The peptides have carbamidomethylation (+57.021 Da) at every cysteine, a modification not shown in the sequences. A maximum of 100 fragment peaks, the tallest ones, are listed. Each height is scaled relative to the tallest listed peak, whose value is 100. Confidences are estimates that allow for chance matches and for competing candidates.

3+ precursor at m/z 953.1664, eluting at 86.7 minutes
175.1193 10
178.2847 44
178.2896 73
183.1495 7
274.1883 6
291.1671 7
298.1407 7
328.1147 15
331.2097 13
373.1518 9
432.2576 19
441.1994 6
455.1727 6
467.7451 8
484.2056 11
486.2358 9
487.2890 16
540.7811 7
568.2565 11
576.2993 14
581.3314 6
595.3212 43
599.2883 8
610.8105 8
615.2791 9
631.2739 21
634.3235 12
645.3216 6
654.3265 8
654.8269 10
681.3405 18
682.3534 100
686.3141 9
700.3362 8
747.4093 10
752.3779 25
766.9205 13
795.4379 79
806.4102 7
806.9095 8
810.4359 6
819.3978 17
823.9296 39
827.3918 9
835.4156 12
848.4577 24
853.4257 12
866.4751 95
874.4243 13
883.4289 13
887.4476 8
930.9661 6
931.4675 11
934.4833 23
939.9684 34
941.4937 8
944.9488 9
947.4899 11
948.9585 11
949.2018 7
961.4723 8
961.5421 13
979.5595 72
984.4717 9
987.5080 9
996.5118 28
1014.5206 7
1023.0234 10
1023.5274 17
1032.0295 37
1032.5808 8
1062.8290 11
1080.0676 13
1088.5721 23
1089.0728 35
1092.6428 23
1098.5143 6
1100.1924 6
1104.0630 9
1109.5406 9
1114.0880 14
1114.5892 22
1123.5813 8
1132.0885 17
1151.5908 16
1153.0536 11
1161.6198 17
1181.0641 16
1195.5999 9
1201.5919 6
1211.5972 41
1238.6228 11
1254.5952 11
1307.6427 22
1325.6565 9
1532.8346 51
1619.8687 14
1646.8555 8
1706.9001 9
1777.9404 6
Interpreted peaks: 175.1193 -> y1, 274.1883 -> y2, 331.2097 -> y3, 432.2576 -> y4, 595.3212 -> y5, 682.3534 -> y6, 795.4379 -> y7, 866.4751 -> y8, 979.5595 -> y9, 1092.6428 -> y10, 1532.8346 -> y14, 766.9205 -> y14²⁺, 1619.8687 -> y15, 810.4359 -> y15²⁺, 1706.9001 -> y16, 1777.9404 -> y17, 1089.0728 -> y21²⁺, 455.1727 -> b4, 568.2565 -> b5, 681.3405 -> b6, 752.3779 -> b7, 853.4257 -> b8, 540.7811 -> b10²⁺, 1151.5908 -> b11, 576.2993 -> b11²⁺, 1238.6228 -> b12, 1325.6565 -> b13, 883.4289 -> b17²⁺, 939.9684 -> b18²⁺, 996.5118 -> b19²⁺, 1032.0295 -> b20²⁺, 1088.5721 -> b21²⁺, 1132.0885 -> b22²⁺, 848.4577 -> y8-H2O, 961.5421 -> y9-H2O, 835.4156 -> b8-H2O, 934.4833 -> b9-H2O, 467.7451 -> b9-H2O²⁺, 610.8105 -> b12-H2O²⁺, 1307.6427 -> b13-H2O, 654.3265 -> b13-H2O²⁺, 874.4243 -> b17-H2O²⁺, 930.9661 -> b18-H2O²⁺, 987.5080 -> b19-H2O²⁺, 1023.0234 -> b20-H2O²⁺, 1080.0676 -> b21-NH3²⁺, 1123.5813 -> b22-NH3²⁺, 947.4899 -> parent-NH3³⁺, 328.1147 -> int PDD, 441.1994 -> int PDDL, 654.8269 -> b13-H2O²⁺ isotope, 931.4675 -> b18-H2O²⁺ isotope, 1023.5274 -> b20-H2O²⁺ isotope
Rank 1: DMHALLATVQASSPDDLLLAISYTGVR
Match probability: 0.99
PTMs: none; Chemical formula: C125H205N33O41S; Theoretical neutral mass: 2856.4691 Da; Explained intensity: 64%; Bond coverage: 19 of 26; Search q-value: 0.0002; Species: Escherichia coli; Observed mass: 2856.477 Da

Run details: This one is from Escherichia coli. The sample: fraction: peptide SEC fraction 6. The proteins underwent trypsin digestion. Fragment spectra were generated by HCD and measured on Orbitrap Fusion Lumos.